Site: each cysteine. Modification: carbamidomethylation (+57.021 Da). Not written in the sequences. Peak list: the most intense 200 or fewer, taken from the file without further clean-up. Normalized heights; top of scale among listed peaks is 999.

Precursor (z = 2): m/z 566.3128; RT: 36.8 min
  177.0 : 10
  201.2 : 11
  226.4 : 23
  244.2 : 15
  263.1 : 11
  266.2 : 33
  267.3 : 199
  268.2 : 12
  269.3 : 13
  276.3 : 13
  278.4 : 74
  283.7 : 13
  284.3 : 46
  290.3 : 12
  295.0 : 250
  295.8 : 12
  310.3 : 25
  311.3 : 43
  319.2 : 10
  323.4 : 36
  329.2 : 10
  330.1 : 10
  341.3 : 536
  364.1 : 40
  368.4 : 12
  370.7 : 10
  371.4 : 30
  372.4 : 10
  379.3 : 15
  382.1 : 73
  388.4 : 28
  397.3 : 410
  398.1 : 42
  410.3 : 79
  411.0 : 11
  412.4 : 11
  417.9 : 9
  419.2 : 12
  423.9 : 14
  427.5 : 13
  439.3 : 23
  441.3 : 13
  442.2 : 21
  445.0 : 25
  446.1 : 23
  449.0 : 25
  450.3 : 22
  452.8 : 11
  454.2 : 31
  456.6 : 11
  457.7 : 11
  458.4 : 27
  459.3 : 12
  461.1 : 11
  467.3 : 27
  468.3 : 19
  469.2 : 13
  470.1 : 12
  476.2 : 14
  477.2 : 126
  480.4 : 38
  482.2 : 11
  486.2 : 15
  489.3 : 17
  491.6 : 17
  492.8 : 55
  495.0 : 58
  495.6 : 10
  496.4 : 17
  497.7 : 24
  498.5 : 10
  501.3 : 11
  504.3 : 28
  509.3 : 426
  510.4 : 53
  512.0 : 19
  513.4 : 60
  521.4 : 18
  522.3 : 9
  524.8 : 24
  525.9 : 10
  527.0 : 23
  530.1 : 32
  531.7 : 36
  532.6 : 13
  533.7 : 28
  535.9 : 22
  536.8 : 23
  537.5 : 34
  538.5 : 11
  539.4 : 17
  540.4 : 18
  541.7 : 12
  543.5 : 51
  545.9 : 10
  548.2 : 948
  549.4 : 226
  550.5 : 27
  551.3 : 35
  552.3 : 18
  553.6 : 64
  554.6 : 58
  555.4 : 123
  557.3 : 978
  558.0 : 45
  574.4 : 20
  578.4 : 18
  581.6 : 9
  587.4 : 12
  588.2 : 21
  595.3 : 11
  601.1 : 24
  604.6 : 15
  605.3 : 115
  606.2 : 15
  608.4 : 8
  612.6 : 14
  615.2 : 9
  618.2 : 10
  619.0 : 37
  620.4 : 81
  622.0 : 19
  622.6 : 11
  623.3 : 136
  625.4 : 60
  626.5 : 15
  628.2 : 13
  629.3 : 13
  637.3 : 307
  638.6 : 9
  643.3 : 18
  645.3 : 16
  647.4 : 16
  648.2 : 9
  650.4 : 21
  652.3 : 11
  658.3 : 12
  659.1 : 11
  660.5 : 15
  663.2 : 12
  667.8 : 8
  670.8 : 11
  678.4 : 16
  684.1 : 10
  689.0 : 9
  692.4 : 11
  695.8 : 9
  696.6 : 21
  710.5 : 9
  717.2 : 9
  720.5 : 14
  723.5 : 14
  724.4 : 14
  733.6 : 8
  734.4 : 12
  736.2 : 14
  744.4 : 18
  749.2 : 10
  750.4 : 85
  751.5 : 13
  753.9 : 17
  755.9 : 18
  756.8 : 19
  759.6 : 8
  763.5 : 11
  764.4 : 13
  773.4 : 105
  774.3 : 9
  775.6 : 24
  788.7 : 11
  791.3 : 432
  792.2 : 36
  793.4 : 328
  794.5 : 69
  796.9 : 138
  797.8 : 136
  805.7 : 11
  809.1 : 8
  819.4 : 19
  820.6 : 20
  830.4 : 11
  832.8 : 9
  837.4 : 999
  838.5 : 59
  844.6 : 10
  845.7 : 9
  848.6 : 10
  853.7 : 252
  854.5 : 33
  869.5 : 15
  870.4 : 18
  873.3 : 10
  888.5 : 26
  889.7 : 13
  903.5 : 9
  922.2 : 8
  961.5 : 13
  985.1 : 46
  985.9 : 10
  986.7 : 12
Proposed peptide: FFSIQPAPPK
How sure: 99%
Mods: none
Elemental formula: C56H82N12O13
Monoisotopic mass: 1130.6124 Da
Mass error: -1.2 ppm
Backbone bonds with an ion: 6 of 9
Order not shown by the fragments: P6-A7, P9-K10
What each peak is:
- y8, 837.4
- prec-H2O^2, 557.3
- y3, 341.3
- b7, 791.3
- y5, 509.3
- y6, 637.3
- b2, 295.0
- a2, 267.3
- b5, 623.3
- b4-H2O, 477.2
- b5-H2O, 605.3
- b7-H2O, 773.4
- y7, 750.4
- y6-NH3, 620.4
- b3, 382.1
- y8+i, 838.5
- y5+i, 510.4
- b3-H2O, 364.1
- b7+i, 792.2
- a4, 467.3
- b8, 888.5
- b5-H2O+i, 606.2
- y7+i, 751.5
- b7-H2O+i, 774.3

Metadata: Species of origin: Verticillium longisporum. The study compares the secreted proteins (exoproteome) of the vascular plant pathogen Verticillium longisporum grown in different media, including non-plant media, pectin-rich simulated xylem medium and xylem sap extracted from Brassica napus. Pre-grown mycelium was shifted into each medium for four days, and supernatant proteins were analysed by gel-based label-free LC-MS/MS. Digest: trypsin. Instrument used: LTQ Orbitrap Velos. Fragmentation used: CID. Fragment masses are of low resolution, good to about 0.5 m/z.